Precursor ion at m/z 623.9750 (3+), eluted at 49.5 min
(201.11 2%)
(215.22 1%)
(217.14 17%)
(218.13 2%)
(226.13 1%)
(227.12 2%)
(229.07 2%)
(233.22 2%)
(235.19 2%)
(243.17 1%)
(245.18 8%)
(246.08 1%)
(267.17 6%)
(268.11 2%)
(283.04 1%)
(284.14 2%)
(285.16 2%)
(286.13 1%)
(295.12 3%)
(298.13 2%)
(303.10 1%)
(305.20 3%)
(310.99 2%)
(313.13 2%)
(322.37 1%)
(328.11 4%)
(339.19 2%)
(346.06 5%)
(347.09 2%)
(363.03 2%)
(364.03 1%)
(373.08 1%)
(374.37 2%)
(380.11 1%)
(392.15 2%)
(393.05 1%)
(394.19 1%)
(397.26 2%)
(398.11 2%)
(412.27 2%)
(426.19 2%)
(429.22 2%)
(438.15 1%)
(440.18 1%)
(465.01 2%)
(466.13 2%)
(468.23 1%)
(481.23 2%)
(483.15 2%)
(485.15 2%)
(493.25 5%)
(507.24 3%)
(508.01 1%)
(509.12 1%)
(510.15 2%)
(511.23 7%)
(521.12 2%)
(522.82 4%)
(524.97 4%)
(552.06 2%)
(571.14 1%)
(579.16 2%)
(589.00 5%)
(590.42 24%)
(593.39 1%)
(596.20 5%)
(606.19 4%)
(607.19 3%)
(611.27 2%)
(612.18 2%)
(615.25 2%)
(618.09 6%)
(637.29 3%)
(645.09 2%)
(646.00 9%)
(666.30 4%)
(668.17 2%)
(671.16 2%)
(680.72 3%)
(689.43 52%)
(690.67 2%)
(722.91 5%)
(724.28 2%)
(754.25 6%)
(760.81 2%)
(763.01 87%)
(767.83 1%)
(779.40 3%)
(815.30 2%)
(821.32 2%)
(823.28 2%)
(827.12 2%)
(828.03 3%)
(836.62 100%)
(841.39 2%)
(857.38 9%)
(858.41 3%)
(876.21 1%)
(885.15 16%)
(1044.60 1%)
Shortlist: {"TPFFSNYRPQFYFR": "confident"}
Modifications: none
Calculated mass: 1868.8998 Da
Mass error: +1.8 ppm
Matched intensity: 60%
Bonds covered: 6 of 13
Protein's organism: Bacillus subtilis
Measured neutral mass: 1868.903 Da
Cleavage: one end was not made by the enzyme
Assigned peaks: {"305.20": "y2-NH3", "328.11": "b3-H2O", "346.06": "b3", "493.25": "b4", "589.00": "y8^2", "590.42": "y13^3", "615.25": "y4-NH3", "646.00": "y9^2", "689.43": "y10^2", "763.01": "y11^2", "836.62": "y12^2", "857.38": "y6 or b7", "885.15": "y13^2"}

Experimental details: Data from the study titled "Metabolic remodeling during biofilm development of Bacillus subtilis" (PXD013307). The sample was sourced from Bacillus subtilis subsp. subtilis NCIB 3610 = ATCC 6051 = DSM 10. Proteolysis: trypsin. For these spectra the fragmentation method was HCD. The fragment scans are low resolution (about ±0.5 m/z).